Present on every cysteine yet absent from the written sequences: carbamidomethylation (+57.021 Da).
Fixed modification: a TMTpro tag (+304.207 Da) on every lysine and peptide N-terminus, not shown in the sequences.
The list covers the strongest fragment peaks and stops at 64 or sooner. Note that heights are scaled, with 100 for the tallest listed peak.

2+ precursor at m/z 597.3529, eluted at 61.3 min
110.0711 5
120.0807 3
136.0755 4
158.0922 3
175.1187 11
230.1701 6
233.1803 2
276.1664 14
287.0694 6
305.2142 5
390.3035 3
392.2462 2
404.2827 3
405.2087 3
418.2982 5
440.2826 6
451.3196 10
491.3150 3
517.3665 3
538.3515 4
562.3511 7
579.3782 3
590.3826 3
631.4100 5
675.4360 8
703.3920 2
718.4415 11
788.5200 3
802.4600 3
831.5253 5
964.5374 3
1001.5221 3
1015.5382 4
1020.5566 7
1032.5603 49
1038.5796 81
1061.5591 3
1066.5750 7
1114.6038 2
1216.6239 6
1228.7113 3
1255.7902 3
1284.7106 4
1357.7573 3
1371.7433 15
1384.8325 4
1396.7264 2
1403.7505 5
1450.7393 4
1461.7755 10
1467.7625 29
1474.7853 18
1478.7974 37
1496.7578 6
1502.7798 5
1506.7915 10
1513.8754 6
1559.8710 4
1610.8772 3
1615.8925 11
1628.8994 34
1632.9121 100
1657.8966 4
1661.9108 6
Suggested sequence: SVVAGLMGR (90%)
Mods: only the fixed ones
Calculated monoisotopic mass: 1192.6923 Da
Error: -0.9 ppm
Intensity explained: 8%
Bonds covered: 6 of 8
Protein match: Dystonin (Dst, A0A8I5ZQD4)
Residues the ladder does not order: A4-G5, M7-G8
Annotated peaks:
158.0922: y(1)-NH3
175.1187: y(1)
305.2142: whole tag
392.2462: b(1)
491.3150: b(2)
590.3826: b(3)
703.3920: y(7)
718.4415: b(5)
802.4600: y(8)
831.5253: b(6)

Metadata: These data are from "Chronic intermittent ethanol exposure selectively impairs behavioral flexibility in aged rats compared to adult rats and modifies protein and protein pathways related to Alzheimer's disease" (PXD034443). Species: Rattus norvegicus. Experimental condition: material: hippocampus; time: young adult (8 weeks old at start); tmt mix: ethanol gavage and water gavage rats; fraction: 16. Protein digestion was performed with trypsin. The instrument in this experiment was Q Exactive HF.